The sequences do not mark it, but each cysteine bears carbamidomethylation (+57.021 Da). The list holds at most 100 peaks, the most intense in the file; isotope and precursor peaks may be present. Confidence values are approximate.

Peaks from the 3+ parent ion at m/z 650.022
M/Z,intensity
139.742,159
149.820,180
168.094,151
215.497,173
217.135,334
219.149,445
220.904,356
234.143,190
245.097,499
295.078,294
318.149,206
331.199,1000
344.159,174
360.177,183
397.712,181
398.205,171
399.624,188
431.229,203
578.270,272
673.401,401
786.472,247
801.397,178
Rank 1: M[Oxidation]M[Oxidation]LKPSIDTLLDKVPSK (90%)
Theoretical neutral mass: 1947.0421 Da | Intensity explained: 34% | Species: Streptococcus pneumoniae
Fragment ions: 234.143 [y2] | 295.078 [b2] | 331.199 [y3] | 673.401 [y6] | 786.472 [y7]

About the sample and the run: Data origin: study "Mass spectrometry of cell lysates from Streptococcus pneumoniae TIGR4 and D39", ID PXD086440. The study's record names Streptococcus pneumoniae TIGR4 and Streptococcus pneumoniae D39. Digest: trypsin. Recorded on Q Exactive HF.